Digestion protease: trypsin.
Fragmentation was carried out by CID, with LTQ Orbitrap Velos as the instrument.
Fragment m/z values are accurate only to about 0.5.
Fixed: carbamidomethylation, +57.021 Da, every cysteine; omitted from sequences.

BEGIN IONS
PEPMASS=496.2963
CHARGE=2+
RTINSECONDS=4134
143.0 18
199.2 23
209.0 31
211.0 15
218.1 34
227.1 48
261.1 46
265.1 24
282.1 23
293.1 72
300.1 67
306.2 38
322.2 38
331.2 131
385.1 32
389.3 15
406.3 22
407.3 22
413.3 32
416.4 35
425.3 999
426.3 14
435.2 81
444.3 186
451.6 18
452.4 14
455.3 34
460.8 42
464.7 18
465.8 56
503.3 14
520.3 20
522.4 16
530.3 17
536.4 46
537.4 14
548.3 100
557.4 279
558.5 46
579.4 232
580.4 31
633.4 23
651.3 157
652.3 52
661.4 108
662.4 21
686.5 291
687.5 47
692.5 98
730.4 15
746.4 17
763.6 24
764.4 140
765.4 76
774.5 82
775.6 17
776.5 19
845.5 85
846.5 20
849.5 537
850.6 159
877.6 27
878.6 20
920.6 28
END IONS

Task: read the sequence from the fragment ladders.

The precursor appears at m/z 496.2963 with charge 2+; its neutral mass is 990.578 Da.

The y-ion series, read from the C-terminus, with a start of 19.018 (water plus a proton):
y2 218.1: +199.1 = a gap that may be A + K/Q (this step gives no order)
y3 331.2: +113.1 = L/I
y4 444.3: +113.1 = L/I
y5 557.4: +113.1 = L/I
y6 686.5: +129.1 = E
y7 849.5: +163.0 = Y
y8 920.6: +71.1 = A
Step from the final y ion to the whole peptide (MH+): 71.0 = A

From the N-terminus, the b series, with one proton (1.007) as its origin:
b(n) 306.2: +305.2 = an unread stretch
b(n) 435.2: +129.0 = E
b(n) 548.3: +113.1 = L/I
b(n) 661.4: +113.1 = L/I
b(n) 774.5: +113.1 = L/I
b(n) 845.5: +71.0 = A
Delta (MH+ - H2O - last b): 128.1 = K/Q

The spectrum matches AAYELILAK, whose calculated mass is 990.575 Da. Caveat: nothing in these steps tells L from I or K from Q.

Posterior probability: 0.99
Peak assignments:
* 425.3 = y7++
* 849.5 = y7+
* 686.5 = y6+
* 557.4 = y5+
* 444.3 = y4+
* 850.6 = y7+ 13C
* 331.2 = y3+
* 661.4 = b6+
* 548.3 = b5+
* 845.5 = b8+
* 774.5 = b7+
* 435.2 = b4+
* 687.5 = y6+ 13C
* 558.5 = y5+ 13C
* 460.8 = y8++
* 306.2 = b3+
* 218.1 = y2+
* 920.6 = y8+
* 633.4 = a6+
* 662.4 = b6+ 13C
* 520.3 = a5+
* 846.5 = b8+ 13C
* 530.3 = b5-H2O+
* 775.6 = b7+ 13C